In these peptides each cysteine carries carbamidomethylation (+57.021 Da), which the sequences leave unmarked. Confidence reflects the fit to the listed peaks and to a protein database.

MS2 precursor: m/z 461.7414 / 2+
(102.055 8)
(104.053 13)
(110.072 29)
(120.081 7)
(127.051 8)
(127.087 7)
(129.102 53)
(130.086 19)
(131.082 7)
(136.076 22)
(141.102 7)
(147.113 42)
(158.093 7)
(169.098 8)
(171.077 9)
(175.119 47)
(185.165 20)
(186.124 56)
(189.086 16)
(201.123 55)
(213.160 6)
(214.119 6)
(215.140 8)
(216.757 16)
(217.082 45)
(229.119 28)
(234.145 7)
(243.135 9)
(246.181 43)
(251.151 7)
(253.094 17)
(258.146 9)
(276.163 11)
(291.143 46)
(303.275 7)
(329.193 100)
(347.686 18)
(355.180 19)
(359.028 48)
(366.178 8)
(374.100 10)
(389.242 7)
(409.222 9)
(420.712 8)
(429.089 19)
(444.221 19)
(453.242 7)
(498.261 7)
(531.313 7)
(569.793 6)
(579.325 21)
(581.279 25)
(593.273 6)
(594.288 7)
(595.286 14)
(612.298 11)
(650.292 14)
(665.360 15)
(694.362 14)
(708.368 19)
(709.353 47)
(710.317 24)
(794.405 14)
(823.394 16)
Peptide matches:
#1 DIIHDPGR	confident, 99%
Modifications: none
Chemical formula: C39H63N13O13
Intensity explained: 32%
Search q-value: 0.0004
Protein: Large ribosomal subunit protein uL2 (RPL8, P62917)
Location: 47-54
Species: Homo sapiens
Neutral mass: 921.468 Da
Order taken from the database: D1-I2, P6-G7
Fragment matches: y3 at 329.193 | a2 at 201.123 | y1 at 175.119 | y5^2 at 291.143 | imm H at 110.072 | b2 at 229.119 | y5 at 581.279 | y4 at 444.221 | y6^2 at 347.686 | y6 at 694.362 | int. IHD at 366.178 | b5 at 594.288 | y1-17 at 158.093
Probable co-eluting peptide: TDEGIAYR (2+, m/z 462.72): b2 at 217.082 | y3 at 409.222 | y5 at 579.325 | y6 at 708.368 | y7 at 823.394

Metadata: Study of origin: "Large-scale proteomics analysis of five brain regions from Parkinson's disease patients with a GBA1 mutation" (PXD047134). Sample: Homo sapiens. Sample conditions: material: brain tissue; clinical group: control. enzyme=trypsin. Note that the data were acquired on Q Exactive HF with HCD fragmentation.